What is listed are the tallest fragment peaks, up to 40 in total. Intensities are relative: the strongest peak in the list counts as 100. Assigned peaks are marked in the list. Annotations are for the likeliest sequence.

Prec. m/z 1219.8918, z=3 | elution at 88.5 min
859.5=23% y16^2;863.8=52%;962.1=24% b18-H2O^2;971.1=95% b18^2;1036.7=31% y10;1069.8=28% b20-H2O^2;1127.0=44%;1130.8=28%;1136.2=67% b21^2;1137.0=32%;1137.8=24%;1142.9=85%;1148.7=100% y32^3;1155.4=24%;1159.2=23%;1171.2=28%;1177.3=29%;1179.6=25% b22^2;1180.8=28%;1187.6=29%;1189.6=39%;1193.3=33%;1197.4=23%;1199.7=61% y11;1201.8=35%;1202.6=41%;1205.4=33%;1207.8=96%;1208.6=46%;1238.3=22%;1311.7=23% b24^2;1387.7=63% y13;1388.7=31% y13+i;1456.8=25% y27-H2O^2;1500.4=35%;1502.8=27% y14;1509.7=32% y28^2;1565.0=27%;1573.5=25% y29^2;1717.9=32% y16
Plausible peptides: {"VDNALQSGNSQESVTEQDSKDSTYSLSSTLTLSK with a calcium ion in place of two protons (+37.947 Da); the site is not settled": 0.40}

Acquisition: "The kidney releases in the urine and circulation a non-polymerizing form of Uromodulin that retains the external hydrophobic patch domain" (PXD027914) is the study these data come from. Material from Homo sapiens was analysed. Conditions of this sample: method: Orbitrap Fusion Lumos, trypsin digest, CID. enzyme=trypsin. The technique used to fragment the peptides was CID. Fragment masses are of low resolution, good to about 0.5 m/z.